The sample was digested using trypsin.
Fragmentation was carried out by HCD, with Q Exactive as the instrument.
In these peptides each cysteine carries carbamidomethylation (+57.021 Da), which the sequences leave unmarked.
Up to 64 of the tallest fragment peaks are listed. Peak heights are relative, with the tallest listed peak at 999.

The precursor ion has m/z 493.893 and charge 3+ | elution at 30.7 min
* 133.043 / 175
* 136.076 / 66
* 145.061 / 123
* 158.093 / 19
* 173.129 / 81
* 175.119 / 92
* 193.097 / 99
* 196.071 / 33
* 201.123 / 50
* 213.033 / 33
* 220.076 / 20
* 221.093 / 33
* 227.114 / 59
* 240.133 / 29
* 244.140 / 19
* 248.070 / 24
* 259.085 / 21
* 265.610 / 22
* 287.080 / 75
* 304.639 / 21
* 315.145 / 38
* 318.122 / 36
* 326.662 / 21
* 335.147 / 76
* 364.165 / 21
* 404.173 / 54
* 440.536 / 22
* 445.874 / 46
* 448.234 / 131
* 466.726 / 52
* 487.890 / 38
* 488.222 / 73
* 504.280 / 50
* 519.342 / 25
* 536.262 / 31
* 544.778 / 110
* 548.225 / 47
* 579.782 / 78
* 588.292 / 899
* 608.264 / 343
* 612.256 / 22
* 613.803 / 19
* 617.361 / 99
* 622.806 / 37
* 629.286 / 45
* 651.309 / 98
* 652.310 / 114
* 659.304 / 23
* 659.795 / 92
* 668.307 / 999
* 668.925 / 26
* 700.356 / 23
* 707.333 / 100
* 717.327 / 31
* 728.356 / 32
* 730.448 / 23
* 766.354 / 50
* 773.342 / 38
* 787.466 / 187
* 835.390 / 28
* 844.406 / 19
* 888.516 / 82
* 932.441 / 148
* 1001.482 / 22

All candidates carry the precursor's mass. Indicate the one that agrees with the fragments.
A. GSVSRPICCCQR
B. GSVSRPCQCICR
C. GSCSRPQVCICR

The peptide is GSCSRPQVCICR (C).

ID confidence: 99%
Ion assignments: y10++ (668.307), y9++ (588.292), y4 (608.264), imm C(cam) (133.043), y7 (932.441), y3 (448.234), b2 (145.061), y8++ (544.778), y5 (707.333), y1 (175.119), y10-NH3++ (659.795), y9-NH3++ (579.782), y2 (335.147), b3-H2O (287.080), p-NH3+++ (488.222), internal-CSR (404.173), y7++ (466.726), b5 (548.225), y10+++ (445.874), p-H2O+++ (487.890), b7 (773.342), y2-NH3 (318.122), y8-NH3++ (536.262), y6 (835.390), internal-SC (248.070), y10-H2O++ (659.304), b5-H2O++ (265.610), y4++ (304.639), internal-SC-CO (220.076), y1-NH3 (158.093), internal-SR (244.140)